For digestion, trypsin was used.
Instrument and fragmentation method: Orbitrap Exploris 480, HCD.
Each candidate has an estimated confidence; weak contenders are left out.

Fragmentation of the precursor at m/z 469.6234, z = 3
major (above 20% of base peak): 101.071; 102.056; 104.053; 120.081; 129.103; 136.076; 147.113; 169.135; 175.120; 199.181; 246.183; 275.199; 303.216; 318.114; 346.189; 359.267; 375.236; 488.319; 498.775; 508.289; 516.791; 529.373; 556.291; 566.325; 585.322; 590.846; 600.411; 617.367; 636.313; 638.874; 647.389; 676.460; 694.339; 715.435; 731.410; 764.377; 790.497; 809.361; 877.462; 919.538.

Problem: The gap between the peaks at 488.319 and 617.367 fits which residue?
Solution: With a residue mass of 129.043, glutamate (E) matches the gap of 129.048.

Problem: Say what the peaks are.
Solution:
175.120  y1 +R
375.236  y3 +IS
488.319  y4 +I
617.367  y5 +E
731.410  y6 +N
590.846  y10++
647.389  y11++ +I
676.460  b6
790.497  b7 +N
919.538  b8 +E
638.874  y11-NH3++
199.181  a2
102.056  imm(E)

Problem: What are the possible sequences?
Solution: IIRPPVNEIISR
Confidence in the match: very strong
Likely also present: EKHIPVVEQTDAGLLVK (4+, m/z 469.77): y1 147.113, y2 246.183, y3 359.267, b4 508.289, y5 529.373, y6 600.411, y7 715.435